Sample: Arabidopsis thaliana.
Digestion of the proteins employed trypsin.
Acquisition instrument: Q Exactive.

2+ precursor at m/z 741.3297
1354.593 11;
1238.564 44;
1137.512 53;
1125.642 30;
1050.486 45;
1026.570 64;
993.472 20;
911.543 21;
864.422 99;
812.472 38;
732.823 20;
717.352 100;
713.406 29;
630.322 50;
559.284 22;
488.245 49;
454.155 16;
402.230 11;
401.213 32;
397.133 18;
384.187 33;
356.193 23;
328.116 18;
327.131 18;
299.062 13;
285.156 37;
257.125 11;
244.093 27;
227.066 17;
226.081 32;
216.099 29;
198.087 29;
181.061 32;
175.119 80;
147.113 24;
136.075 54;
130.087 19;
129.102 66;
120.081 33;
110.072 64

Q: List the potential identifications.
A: QDTSGEFSAASPER
Match confidence: near certain, 99%

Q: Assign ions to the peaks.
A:
| m/z | ion |
|---|---|
| 120.08 | imm(F) |
| 175.12 | y1+ |
| 216.10 | a2+ |
| 226.08 | b2-H2O+ |
| 227.07 | b2-NH3+ |
| 244.09 | b2+ |
| 327.13 | b3-H2O+ |
| 328.12 | b3-NH3+ |
| 384.19 | y3-NH3+ |
| 401.21 | y3+ |
| 488.25 | y4+ |
| 559.28 | y5+ |
| 630.32 | y6+ |
| 717.35 | y7+ |
| 864.42 | y8+ |
| 993.47 | y9+ |
| 1050.49 | y10+ |
| 1137.51 | y11+ |
| 1238.56 | y12+ |
Further peaks fit a co-eluting peptide: VGQAVDVVGQAGRPK (2+, m/z 740.91): y1+ 147.11, b3+ 285.16, b4+ 356.19, y7+ 713.41, y8+ 812.47, y9+ 911.54, y10+ 1026.57, y11+ 1125.64